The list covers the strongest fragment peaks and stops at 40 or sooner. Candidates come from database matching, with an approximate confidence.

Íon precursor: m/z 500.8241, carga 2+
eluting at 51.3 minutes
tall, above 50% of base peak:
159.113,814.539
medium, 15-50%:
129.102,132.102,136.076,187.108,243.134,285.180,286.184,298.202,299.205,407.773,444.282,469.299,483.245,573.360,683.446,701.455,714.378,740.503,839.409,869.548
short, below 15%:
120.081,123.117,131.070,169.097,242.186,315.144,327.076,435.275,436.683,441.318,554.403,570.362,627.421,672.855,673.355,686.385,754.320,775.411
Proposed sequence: SVLKKALEI
Estimated confidence: very strong, 99%
Also possible: none
Mods: none | Theoretical neutral mass: 999.6328 Da | Precursor mass error: +0.8 ppm | Bonds covered: 6 of 8 | Taxon: Homo sapiens | Precursor neutral mass: 999.634 Da
Interpreted peaks: y1+ at 132.102, y5+ at 573.360, y6+ at 701.455, y7+ at 814.539, y7++ at 407.773, b2+ at 187.108, b6+ at 627.421, b7+ at 740.503, b8+ at 869.548, b8++ at 435.275, y2-H2O+ at 243.134, y6-H2O+ at 683.446, b2-H2O+ at 169.097, a2+ at 159.113, int LK at 242.186, int LKKA at 441.318

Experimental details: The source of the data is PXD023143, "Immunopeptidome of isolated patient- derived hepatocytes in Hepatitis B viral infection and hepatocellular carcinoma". The sample under study is from Homo sapiens. Sample details: extract: HLA-I bound peptides (immunoprecipitation). Digestion: none; peptides measured without protease treatment. Instrument: Orbitrap Fusion Lumos (fragmentation by HCD).